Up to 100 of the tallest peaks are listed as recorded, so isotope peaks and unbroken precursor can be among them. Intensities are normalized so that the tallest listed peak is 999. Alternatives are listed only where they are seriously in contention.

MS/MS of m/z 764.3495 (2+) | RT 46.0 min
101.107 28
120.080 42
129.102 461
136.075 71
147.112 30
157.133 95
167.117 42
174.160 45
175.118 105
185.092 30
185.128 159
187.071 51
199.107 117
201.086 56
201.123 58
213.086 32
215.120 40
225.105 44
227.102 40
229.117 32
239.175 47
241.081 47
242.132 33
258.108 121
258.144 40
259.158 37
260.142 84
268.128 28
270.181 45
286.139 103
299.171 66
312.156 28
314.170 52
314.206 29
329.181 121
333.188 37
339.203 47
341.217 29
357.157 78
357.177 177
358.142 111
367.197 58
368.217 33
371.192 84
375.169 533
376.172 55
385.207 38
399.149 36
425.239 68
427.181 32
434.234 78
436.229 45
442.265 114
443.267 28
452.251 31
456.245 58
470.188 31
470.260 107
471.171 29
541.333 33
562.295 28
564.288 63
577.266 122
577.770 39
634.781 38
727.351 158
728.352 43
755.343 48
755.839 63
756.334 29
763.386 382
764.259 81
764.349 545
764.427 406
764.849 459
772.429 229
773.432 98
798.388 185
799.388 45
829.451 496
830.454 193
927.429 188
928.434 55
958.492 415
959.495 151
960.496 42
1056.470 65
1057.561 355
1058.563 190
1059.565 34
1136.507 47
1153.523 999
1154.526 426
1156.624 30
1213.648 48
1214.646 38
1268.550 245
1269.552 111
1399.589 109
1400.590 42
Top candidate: KMDPEEAYQNFR 0.99
PTMs: none
Monoisotopic mass: 1526.6824 Da
Precursor error: +1.4 ppm
Bonds covered: 10 of 11
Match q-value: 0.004
Precursor neutral mass: 1526.684 Da
Matched peaks: {"101.107": "a1", "120.080": "F immonium", "136.075": "Y immonium", "175.118": "y1", "185.092": "int. DP-CO", "199.107": "int. PE-CO", "201.086": "int. EA", "213.086": "int. DP", "227.102": "int. PE", "242.132": "b2-H2O", "260.142": "b2", "357.157": "b3-H2O", "358.142": "b3-NH3", "375.169": "b3", "376.172": "b3 M+1", "427.181": "int. PEEA", "436.229": "y3", "471.171": "int. DPEE", "564.288": "y4", "577.266": "y9^2", "577.770": "y9^2 M+1", "634.781": "y10^2", "727.351": "y5", "728.352": "y5 M+1", "755.343": "precursor-H2O^2", "755.839": "precursor-NH3^2", "756.334": "precursor-NH3^2 M+1", "764.349": "precursor^2", "764.849": "precursor^2 M+1", "798.388": "y6", "799.388": "y6 M+1", "927.429": "y7", "928.434": "y7 M+1", "1056.470": "y8", "1136.507": "y9-NH3", "1153.523": "y9", "1154.526": "y9 M+1", "1268.550": "y10", "1269.552": "y10 M+1", "1399.589": "y11", "1400.590": "y11 M+1"}

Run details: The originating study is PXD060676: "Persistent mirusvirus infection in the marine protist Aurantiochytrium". Experimental condition: organism: Aurantiochytrium limacinum; strain: ATCC MYA-1381. The enzyme used for digestion was trypsin. Instrument: Orbitrap Fusion Lumos; fragmentation: HCD.